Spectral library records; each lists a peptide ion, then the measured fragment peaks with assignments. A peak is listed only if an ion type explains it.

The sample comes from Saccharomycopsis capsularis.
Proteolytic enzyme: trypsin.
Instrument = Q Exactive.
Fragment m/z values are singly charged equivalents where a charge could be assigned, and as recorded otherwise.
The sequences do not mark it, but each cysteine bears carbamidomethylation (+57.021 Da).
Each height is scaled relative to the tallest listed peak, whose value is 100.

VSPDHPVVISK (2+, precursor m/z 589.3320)
mz=110.07; ab=75; ann=immonium H
mz=129.10; ab=98; ann=y1-H2O+
mz=130.09; ab=46; ann=y1-NH3+
mz=147.11; ab=70; ann=y1+
mz=159.11; ab=36; ann=a2+
mz=173.13; ab=10; ann=internal IS-CO
mz=187.11; ab=18; ann=b2+
mz=197.13; ab=19; ann=internal PV
mz=201.12; ab=30; ann=internal IS
mz=213.09; ab=14; ann=internal PD
mz=216.13; ab=14; ann=y2-H2O+
mz=217.12; ab=100; ann=y2-NH3+
mz=234.14; ab=47; ann=y2+
mz=235.12; ab=17; ann=internal HP
mz=296.20; ab=21; ann=internal PVV
mz=347.23; ab=15; ann=y3+
mz=350.14; ab=20; ann=internal PDH
mz=390.24; ab=30; ann=y7++
mz=446.29; ab=11; ann=y4+
mz=487.27; ab=22; ann=y9-H2O++
mz=642.41; ab=66; ann=y6+
mz=645.33; ab=15; ann=internal PDHPVV
mz=732.36; ab=6; ann=b7+
mz=779.47; ab=12; ann=y7+
mz=894.50; ab=8; ann=y8+
mz=991.55; ab=57; ann=y9+
mz=1078.58; ab=41; ann=y10+
Confidence in the match: 99%